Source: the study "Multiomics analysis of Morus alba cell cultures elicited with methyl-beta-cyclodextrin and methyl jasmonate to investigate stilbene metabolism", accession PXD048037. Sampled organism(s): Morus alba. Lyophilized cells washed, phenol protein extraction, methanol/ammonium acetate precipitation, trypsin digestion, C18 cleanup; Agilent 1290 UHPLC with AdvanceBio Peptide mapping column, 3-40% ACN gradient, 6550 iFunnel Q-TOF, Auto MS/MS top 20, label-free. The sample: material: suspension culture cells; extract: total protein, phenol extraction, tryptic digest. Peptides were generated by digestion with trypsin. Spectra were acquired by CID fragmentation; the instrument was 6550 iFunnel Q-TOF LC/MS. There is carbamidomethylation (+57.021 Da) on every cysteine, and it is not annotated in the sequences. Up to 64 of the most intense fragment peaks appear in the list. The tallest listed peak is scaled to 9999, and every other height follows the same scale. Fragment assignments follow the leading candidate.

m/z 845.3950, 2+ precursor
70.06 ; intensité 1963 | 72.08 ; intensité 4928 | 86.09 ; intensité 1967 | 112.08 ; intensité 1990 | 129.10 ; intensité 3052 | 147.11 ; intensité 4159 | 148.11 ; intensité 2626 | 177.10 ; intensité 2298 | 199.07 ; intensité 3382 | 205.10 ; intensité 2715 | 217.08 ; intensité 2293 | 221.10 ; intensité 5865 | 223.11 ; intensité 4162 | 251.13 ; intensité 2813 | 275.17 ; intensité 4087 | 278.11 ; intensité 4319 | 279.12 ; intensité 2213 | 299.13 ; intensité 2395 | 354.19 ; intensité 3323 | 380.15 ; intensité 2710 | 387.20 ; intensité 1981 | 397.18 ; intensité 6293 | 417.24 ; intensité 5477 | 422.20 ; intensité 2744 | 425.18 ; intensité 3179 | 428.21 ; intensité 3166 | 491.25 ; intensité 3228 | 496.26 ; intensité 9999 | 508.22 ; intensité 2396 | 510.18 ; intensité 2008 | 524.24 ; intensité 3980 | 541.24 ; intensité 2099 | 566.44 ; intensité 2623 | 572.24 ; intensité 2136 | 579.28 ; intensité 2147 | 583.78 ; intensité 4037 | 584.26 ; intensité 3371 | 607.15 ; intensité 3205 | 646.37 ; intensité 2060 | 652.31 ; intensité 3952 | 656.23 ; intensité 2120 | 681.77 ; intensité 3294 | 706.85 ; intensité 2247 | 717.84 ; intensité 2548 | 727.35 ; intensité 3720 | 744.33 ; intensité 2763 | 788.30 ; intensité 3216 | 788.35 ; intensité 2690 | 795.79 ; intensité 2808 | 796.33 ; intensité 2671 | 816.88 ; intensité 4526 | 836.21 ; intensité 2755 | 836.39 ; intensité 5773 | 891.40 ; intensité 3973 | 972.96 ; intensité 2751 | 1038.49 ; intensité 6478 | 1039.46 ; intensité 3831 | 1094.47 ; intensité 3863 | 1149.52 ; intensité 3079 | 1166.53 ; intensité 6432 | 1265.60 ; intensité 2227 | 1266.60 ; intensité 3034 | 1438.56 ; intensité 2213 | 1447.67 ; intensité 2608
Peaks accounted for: 72.08 V immonium; 129.10 y1-H2O; 147.11 y1; 221.10 b2; 417.24 y4; 425.18 b4; 583.78 y10++; 652.31 b6; 706.85 y12++; 816.88 y14++; 836.39 p-H2O++; 891.40 y8; 1038.49 y9; 1149.52 y10-NH3; 1166.53 y10; 1265.60 y11; 1266.60 y11 M+1
Putative peptide: GYGFVQFDTEEAAQK
Est. probability: 0.99
Modified residues: none | Mass error: +4.3 ppm | Matched intensity: 34% | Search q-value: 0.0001 | From protein: Polyadenylate-binding protein (L484_027495, W9RY32)